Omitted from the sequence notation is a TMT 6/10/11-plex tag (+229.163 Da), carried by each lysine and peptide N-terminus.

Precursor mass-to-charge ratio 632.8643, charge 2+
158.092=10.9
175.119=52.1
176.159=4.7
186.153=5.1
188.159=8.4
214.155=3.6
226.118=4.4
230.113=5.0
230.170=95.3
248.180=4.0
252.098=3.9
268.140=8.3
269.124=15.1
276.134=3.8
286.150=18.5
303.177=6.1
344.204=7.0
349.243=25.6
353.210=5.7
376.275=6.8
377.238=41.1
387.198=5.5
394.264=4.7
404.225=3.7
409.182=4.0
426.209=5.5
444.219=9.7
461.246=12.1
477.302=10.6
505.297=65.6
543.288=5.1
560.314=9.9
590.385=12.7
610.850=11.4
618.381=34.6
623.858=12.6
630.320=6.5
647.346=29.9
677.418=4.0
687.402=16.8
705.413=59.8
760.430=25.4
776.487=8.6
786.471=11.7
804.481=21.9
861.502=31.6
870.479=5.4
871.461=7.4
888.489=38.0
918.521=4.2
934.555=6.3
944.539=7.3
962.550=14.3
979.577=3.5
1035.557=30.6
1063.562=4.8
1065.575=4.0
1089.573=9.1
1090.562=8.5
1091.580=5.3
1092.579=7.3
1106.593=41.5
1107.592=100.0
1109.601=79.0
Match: FQISVGTQR
Conf.: 99%
Next best: none
PTMs: only the fixed ones; Molecular formula: C53[13C]4H94N15[15N]O16; Error: +0.2 ppm; Intensity explained: 64%; Bonds covered: 8 of 8; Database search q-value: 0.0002; Protein match: Protein mesh (mesh, Q0KHY3); Position in protein: 504-512; Organism: Drosophila melanogaster; Order not fixed by the main ion series: none
Fragment matches: {"175.119": "y1+", "303.177": "y2+", "404.225": "y3+", "461.246": "y4+", "560.314": "y5+", "647.346": "y6+", "760.430": "y7+", "888.489": "y8+", "377.238": "b1+", "505.297": "b2+", "618.381": "b3+", "705.413": "b4+", "804.481": "b5+", "861.502": "b6+", "962.550": "b7+", "158.092": "y1-NH3+", "286.150": "y2-NH3+", "387.198": "y3-NH3+", "444.219": "y4-NH3+", "543.288": "y5-NH3+", "630.320": "y6-NH3+", "870.479": "y8-H2O+", "871.461": "y8-NH3+", "687.402": "b4-H2O+", "786.471": "b5-H2O+", "944.539": "b7-H2O+", "349.243": "a1+", "477.302": "a2+", "590.385": "a3+", "677.418": "a4+", "776.487": "a5+", "934.555": "a7+", "623.858": "parent-H2O++", "230.113": "int. TQ", "230.170": "tag ion"}

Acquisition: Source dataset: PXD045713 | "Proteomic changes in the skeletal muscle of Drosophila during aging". The sample comes from Drosophila melanogaster. The sample: run type: fraction series; strain: w1118; material: thorax (skeletal muscle), male; mixed conditions: age 1 week and 8 weeks; fraction: 5. Digestion: trypsin. Acquired on Orbitrap Fusion with HCD.